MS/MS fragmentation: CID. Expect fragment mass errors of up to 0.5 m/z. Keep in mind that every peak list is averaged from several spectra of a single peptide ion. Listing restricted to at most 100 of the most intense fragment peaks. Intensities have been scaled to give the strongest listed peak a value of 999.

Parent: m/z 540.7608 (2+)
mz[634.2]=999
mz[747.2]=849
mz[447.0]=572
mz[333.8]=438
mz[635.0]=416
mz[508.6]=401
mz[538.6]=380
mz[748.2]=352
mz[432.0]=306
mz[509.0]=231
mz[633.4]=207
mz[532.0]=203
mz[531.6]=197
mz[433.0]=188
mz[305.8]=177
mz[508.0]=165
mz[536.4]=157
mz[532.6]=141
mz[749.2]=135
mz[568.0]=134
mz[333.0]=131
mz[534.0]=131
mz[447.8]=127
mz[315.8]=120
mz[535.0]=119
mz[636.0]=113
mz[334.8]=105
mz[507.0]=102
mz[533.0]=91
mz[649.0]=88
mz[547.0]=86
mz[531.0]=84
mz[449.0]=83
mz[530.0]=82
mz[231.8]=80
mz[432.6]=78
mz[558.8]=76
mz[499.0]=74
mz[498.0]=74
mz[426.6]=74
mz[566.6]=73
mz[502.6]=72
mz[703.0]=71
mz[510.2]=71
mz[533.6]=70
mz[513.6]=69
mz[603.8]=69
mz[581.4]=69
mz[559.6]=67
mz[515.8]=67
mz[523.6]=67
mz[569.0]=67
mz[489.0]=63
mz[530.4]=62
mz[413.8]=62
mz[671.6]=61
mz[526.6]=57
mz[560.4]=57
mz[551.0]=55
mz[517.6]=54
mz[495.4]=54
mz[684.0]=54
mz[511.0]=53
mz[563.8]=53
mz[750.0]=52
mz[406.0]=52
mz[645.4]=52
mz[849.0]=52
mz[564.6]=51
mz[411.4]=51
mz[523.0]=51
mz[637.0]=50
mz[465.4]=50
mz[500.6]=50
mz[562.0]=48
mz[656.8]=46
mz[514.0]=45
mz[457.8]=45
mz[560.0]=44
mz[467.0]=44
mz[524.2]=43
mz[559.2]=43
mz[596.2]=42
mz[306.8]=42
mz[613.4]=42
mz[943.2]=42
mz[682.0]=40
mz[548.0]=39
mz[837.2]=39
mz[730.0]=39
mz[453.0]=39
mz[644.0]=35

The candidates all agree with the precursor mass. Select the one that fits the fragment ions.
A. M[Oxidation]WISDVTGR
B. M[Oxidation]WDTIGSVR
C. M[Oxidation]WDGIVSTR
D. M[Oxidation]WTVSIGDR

M[Oxidation]WISDVTGR, labeled A. b and y ion matches: 12 for A, 5 for B, 5 for C and 5 for D.

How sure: 0.99
Ion assignments:
mz,ion
231.8,y2+
305.8,a2+
333.0,y3+
333.8,b2+
432.0,y4+
447.0,b3+
530.0,y5-NH3+
531.6,precursor-H2O++
534.0,b4+
547.0,y5+
548.0,y5+ M+1
634.2,y6+
649.0,b5+
747.2,y7+